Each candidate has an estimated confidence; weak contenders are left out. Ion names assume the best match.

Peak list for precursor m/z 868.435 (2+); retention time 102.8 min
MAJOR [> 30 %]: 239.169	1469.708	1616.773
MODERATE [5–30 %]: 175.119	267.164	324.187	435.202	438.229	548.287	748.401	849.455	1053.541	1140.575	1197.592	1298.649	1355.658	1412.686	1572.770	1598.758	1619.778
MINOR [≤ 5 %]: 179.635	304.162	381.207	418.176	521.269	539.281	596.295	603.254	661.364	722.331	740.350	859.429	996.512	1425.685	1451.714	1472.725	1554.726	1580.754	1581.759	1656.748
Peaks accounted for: {"1616.773": "y16", "1469.708": "y15", "239.169": "a2", "175.119": "y1", "1197.592": "y11", "1053.541": "y9", "1412.686": "y14", "1598.758": "y16-H2O", "267.164": "b2", "748.401": "y6", "1355.658": "y13", "1140.575": "y10", "849.455": "y7", "1298.649": "y12", "438.229": "b5", "324.187": "b3", "435.202": "y3", "548.287": "y4", "661.364": "y5", "996.512": "y8", "381.207": "b4", "418.176": "y3-NH3", "304.162": "y2", "521.269": "b6-H2O", "539.281": "b6", "859.429": "parent-H2O++", "740.350": "b9", "596.295": "b7"}
Peptide call: (+32.06)-SFGGGTGSGFTSLLMER 90%
Monoisotopic mass: 1734.8549 Da | Intensity explained: 89% | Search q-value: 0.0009 | Precursor neutral mass: 1734.855 Da | Residues whose order the peaks leave open: none

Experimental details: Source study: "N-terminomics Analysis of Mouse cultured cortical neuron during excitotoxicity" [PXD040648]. Sample source (organism): Mus musculus. RIPA lysates, acetone precipitation, reduction/alkylation, light/heavy formaldehyde dimethylation, 1:1 mixing, trypsin digestion, polyglycerol-aldehyde negative selection of N-terminal peptides (TAILS), SDB-RPS desalting, fractionation, LC-MS/MS on LTQ-Orbitrap. The sample: strain: C57BL/6; material: primary cortical neurons (embryonic, 7 days in vitro); medium: neurobasal medium with B27; extract: N-terminal peptide enrichment (TAILS); fraction: fraction 2. The proteins underwent trypsin digestion. Instrument used: LTQ Orbitrap. Fragmentation used: HCD.